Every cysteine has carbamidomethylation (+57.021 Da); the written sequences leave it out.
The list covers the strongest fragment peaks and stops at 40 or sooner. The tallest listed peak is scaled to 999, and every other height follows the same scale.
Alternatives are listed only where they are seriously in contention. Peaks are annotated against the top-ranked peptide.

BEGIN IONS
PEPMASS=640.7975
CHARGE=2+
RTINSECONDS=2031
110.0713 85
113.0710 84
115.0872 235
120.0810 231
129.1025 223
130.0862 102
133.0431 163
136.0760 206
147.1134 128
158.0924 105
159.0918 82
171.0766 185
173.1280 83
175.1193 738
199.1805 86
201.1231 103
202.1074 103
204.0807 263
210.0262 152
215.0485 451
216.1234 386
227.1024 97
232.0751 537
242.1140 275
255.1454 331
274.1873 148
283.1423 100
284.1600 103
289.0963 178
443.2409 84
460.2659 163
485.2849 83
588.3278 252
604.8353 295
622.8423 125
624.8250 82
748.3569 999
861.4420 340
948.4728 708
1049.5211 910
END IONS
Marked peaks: 133.0431: imm(C(cam)); 158.0924: y1-17; 159.0918: imm(W); 173.1280: int SI-28; 175.1193: y1; 201.1231: int SI; 204.0807: a2; 232.0751: b2; 274.1873: y2; 289.0963: int CQ; 443.2409: y3-17; 460.2659: y3; 588.3278: y4; 748.3569: y5; 861.4420: y6; 948.4728: y7; 1049.5211: y8
Candidates, best first: {"ACTSICQWVR": 0.99}
Formula: C53H85N17O16S2
Monoisotopic mass: 1279.5802 Da
Precursor error: +0.2 ppm
Cleavages seen: 8 of 9
Protein: Dynein axonemal heavy chain 1 (DNAH1, Q9P2D7)
Taxon: Homo sapiens
Residues the ladder does not order: A1-C2

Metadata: Taxon: Homo sapiens. The sample: material: ejaculated spermatozoa. Digestion was done with trypsin. Fragmentation type: HCD.